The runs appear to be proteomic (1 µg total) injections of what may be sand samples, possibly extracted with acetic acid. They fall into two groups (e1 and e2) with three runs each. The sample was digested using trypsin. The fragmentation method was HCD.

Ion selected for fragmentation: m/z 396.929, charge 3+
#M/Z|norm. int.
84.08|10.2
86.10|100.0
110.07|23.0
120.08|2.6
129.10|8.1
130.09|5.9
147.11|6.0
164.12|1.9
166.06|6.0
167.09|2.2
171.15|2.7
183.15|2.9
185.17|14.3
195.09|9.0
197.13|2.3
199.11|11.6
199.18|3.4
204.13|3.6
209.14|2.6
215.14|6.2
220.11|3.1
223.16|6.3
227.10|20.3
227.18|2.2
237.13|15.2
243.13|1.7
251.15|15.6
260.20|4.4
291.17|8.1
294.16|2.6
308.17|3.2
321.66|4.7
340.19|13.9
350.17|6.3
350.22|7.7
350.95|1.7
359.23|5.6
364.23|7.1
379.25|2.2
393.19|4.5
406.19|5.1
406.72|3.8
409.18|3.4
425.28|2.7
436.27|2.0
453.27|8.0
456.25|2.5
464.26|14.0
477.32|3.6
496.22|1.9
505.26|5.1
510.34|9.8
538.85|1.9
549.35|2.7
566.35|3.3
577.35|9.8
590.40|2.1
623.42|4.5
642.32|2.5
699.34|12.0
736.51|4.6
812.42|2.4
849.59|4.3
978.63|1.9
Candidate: LPEILILHLK
Chance of being right: 0.99
Also possible: nothing close
Modifications: none
Formula: C58H101N13O13
Theoretical neutral mass: 1187.7642 Da
Intensity explained: 63%
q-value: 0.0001
Measured neutral mass: 1187.765 Da
Order not shown by the fragments: L7-H8
Assignments: imm K-17 = 84.08, imm L/I = 86.10, imm H = 110.07, y1-18 = 129.10, y1-17 = 130.09, y1 = 147.11, a2 = 183.15, internal PE-28 = 199.11, internal IL-28 = 199.18, internal EI-28 = 215.14, internal LH-28 = 223.16, internal PE = 227.10, internal IL = 227.18, internal EI = 243.13, internal LH = 251.15, y2 = 260.20, b3 = 340.19, y9(3+) = 359.23, internal ILH = 364.23, y3-18 = 379.25, a4 = 425.28, b4 = 453.27, internal LILH = 477.32, y4 = 510.34, b5 = 566.35, y5 = 623.42, y6 = 736.51, y7 = 849.59, y8 = 978.63